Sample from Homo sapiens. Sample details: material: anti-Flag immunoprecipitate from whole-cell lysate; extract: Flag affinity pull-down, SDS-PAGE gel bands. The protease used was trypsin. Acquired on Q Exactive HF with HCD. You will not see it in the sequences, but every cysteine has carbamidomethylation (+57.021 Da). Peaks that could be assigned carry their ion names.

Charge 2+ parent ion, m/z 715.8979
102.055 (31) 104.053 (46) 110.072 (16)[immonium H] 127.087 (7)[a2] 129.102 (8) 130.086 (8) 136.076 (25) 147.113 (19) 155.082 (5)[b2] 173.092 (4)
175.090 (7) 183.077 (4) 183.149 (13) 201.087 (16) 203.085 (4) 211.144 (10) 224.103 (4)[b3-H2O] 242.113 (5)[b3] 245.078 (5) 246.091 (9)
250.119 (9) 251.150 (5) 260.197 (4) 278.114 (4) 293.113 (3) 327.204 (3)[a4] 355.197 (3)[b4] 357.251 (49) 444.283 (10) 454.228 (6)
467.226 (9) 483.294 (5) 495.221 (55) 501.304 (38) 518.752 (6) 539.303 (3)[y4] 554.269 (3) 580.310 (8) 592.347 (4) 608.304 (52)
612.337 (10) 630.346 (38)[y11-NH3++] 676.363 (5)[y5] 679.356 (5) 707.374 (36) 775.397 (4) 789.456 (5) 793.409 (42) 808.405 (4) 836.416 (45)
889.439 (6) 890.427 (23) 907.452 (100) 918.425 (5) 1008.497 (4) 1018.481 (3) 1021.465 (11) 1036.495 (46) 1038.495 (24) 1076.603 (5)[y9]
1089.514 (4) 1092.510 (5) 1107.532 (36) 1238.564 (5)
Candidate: PGSLSSLLHLHNR, uncertain, 45%; anything else, uncertain, 55%
Neutral mass: 1429.781 Da